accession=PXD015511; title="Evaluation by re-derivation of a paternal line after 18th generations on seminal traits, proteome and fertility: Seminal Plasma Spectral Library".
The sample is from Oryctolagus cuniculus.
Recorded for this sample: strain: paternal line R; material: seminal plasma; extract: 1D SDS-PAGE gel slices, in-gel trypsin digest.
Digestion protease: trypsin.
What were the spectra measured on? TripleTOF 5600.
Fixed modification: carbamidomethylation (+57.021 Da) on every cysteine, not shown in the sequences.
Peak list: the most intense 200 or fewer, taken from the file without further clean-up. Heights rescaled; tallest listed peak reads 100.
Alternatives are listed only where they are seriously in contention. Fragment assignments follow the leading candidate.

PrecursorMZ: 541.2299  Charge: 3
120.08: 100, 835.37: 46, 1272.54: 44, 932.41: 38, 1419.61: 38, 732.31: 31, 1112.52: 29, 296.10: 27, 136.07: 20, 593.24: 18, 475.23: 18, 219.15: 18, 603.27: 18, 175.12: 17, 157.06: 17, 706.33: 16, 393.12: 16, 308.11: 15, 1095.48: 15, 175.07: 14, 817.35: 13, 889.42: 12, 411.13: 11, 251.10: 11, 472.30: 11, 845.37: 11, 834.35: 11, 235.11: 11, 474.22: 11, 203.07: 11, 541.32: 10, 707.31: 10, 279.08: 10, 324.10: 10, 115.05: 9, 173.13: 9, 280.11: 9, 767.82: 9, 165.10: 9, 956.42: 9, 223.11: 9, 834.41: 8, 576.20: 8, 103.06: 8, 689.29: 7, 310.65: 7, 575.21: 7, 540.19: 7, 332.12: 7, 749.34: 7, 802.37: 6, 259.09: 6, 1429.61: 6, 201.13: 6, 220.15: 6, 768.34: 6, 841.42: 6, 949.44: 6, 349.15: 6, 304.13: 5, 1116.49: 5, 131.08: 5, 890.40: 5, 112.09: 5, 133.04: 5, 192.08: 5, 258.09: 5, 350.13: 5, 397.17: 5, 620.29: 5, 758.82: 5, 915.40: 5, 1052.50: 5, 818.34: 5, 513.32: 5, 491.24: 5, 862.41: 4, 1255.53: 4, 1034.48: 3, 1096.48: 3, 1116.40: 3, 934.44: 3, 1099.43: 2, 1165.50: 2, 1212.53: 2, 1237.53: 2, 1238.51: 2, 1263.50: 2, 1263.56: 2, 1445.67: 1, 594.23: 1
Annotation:
y1 175.12
y3 491.24
y4 620.29
y4++ 310.65
y5 749.34
y6 862.41
y7 949.44
y7++ 475.23
y8 1112.52
y9 1272.54
y10 1419.61
y11++ 767.82
b2 203.07
b3 350.13
y3-NH3 474.22
y4-NH3 603.27
y5-NH3 732.31
y6-NH3 845.37
y7-NH3 932.41
y8-NH3 1095.48
y9-NH3 1255.53
y11-H2O++ 758.82
b3-H2O 332.12
a2 175.07
internal FC-CO 280.11
internal CY-CO 296.10
internal FC 308.11
internal CY 324.10
internal CYS-H2O 393.12
internal CYS 411.13
imm(F) 120.08
imm(C(cam)) 133.04
imm(Y) 136.07
y8-NH3 M+1 1096.48
Call: SDFCYSIEECRR
Conf.: 0.99
Molecular formula: C66H100N20O24S2; Intensity explained: 57%; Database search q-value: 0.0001; Measured neutral mass: 1620.668 Da; Residues whose order the peaks leave open: C10-R11